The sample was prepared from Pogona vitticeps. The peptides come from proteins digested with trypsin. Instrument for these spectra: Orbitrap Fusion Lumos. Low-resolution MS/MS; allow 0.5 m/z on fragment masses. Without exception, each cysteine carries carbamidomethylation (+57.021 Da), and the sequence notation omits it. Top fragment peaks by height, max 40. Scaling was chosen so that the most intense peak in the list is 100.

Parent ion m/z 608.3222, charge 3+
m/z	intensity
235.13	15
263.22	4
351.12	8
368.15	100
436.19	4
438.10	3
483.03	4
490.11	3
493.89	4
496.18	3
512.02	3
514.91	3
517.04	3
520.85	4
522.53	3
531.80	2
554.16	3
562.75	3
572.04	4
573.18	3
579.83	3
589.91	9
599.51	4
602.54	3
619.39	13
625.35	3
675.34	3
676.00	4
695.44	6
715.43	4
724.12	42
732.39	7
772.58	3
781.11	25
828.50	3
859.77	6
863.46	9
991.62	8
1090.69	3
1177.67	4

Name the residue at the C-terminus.
Arginine, symbol R.

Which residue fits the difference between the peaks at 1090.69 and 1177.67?
The peaks are 86.98 apart, matching serine (S) with residue mass 87.03.

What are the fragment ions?
y5: 619.39
y6: 732.39
y7: 863.46
y8: 991.62
y9: 1090.69
y10: 1177.67
y12 2+: 675.34
y13 2+: 724.12
y14 2+: 781.11
b2: 263.22
a2: 235.13

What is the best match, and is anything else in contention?
#1 DFNPTASVKMLPTFVR: near certain

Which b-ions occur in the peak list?
b2.

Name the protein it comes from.
hexokinase (LOC110086784, A0A6J0UWE8), residues 54 to 69.